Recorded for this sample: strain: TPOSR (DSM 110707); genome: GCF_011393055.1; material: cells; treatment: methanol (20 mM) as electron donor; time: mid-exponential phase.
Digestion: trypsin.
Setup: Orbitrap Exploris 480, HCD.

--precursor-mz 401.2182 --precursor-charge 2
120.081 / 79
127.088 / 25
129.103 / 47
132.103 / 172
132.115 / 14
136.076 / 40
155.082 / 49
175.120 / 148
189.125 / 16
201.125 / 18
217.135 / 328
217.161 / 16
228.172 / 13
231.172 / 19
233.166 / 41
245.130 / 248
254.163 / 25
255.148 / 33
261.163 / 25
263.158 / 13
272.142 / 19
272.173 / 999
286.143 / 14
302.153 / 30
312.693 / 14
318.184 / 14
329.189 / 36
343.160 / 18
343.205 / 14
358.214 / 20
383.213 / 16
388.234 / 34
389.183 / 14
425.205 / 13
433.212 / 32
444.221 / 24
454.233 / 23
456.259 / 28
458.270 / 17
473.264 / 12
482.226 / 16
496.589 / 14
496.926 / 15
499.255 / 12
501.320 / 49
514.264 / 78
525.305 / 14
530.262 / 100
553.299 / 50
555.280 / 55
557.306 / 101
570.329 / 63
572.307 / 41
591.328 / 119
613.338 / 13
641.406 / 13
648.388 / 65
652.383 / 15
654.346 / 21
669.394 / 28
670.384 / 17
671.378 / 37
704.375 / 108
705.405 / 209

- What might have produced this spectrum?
  PFIGDPR
How sure: good

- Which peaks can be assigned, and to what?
  272.173: y2 | 217.135: a2 | 245.130: b2 | 175.120: y1 | 704.375: y6 | 557.306: y5 | 530.262: b5 | 120.081: immonium F | 233.166: int FI-28 | 255.148: y2-17 | 433.212: int FIGD | 261.163: int FI | 254.163: y2-18 | 444.221: y4 | 358.214: b3 | 286.143: int IGD | 318.184: int FIG

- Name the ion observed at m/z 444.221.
  m/z 444.221 corresponds to y4, i.e. the last 4 residues (GDPR), charge 1+.

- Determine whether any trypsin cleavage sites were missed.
  The peptide contains none.

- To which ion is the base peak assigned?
  Peak m/z 272.173 -> y2: the last 2 residues (PR), charge 1+.